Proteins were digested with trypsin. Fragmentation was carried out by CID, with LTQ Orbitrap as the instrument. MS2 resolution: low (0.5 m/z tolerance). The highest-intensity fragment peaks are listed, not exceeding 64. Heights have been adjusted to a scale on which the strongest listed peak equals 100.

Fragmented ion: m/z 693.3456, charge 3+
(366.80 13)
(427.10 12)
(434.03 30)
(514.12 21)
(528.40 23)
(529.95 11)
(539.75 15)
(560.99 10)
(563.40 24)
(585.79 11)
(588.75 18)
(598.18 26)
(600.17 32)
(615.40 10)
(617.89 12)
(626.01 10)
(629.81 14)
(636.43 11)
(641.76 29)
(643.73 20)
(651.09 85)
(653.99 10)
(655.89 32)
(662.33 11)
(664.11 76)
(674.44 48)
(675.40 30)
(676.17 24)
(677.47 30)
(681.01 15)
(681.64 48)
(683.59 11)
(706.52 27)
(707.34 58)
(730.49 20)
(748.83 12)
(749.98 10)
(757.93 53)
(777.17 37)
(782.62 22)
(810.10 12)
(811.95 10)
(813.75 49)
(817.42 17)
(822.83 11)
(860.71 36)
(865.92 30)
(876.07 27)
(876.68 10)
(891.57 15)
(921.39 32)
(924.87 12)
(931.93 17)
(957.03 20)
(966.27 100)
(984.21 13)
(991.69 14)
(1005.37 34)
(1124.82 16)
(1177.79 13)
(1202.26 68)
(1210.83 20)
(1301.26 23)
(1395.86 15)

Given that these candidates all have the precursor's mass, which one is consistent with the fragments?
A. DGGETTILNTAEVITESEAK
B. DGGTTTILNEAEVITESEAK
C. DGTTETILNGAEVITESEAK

DGGETTILNTAEVITESEAK, labeled A.

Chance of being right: 99%
Assigned peaks: 966.27 is b19²⁺ | 651.09 is b13²⁺ | 664.11 is y6 | 1202.26 is b12 | 757.93 is b15²⁺ | 813.75 is b16-H2O²⁺ | 777.17 is y7 | 860.71 is y16²⁺ | 1005.37 is y9 | 434.03 is y4 | 876.07 is y8 | 1301.26 is b13 | 924.87 is y17²⁺ | 810.10 is y15²⁺ | 822.83 is b16²⁺ | 560.99 is b6